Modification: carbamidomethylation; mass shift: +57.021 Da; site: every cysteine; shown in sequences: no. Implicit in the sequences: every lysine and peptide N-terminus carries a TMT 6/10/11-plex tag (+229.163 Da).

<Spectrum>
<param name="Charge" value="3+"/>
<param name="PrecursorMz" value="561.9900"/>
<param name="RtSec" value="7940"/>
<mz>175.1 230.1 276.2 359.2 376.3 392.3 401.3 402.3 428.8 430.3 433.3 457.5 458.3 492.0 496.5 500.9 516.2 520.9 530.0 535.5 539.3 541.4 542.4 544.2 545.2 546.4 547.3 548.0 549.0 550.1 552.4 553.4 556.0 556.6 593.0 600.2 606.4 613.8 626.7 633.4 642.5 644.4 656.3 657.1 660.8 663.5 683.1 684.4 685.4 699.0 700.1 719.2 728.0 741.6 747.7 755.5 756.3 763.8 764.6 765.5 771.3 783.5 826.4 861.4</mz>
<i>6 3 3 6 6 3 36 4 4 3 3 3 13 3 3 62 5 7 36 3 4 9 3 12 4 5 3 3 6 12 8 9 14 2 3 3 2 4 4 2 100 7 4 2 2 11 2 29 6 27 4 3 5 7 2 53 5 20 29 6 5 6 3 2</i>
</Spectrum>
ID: EVPESLRQDLLR
Probability: 99%
Elemental formula: C70[13C]4H127N20[15N]O23
Theoretical neutral mass: 1682.9518 Da
Mass error: -2.2 ppm
Backbone bonds with an ion: 8 of 11
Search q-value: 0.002
Taxon: Rattus norvegicus
Order taken from the database: P3-E4, L6-R7, Q8-D9
Peaks accounted for:
175.1 → y1
359.2 → b1
401.3 → y3
402.3 → y3 isotope
430.3 → a2
458.3 → b2
500.9 → y8++
520.9 → b7++
556.0 → precursor-H2O+++
613.8 → y10++
642.5 → b9++
644.4 → y5
663.5 → y11++
684.4 → b4
685.4 → b4 isotope
699.0 → b10++
755.5 → b11++
771.3 → b5

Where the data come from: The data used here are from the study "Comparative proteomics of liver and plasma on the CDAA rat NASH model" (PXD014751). Sample source (organism): Rattus norvegicus. Liver homogenised, or plasma depleted of six abundant proteins; SDS denaturation, TCEP/iodoacetamide, acetone precipitation, trypsin/LysC digest, TMT labelling, high-pH reversed-phase fractionation into 8 fractions; nanoLC C18 75 cm, Orbitrap Fusion Lumos SPS-MS3. Sample details: strain: Han Wistar (RjHan:WI); time: 12 weeks on diet; diet: CDAA and CSAA animals mixed in one TMT plex. The protease here was trypsin. MS instrument: Orbitrap Fusion Lumos | fragmentation: CID. Fragment tolerance: 0.5 m/z.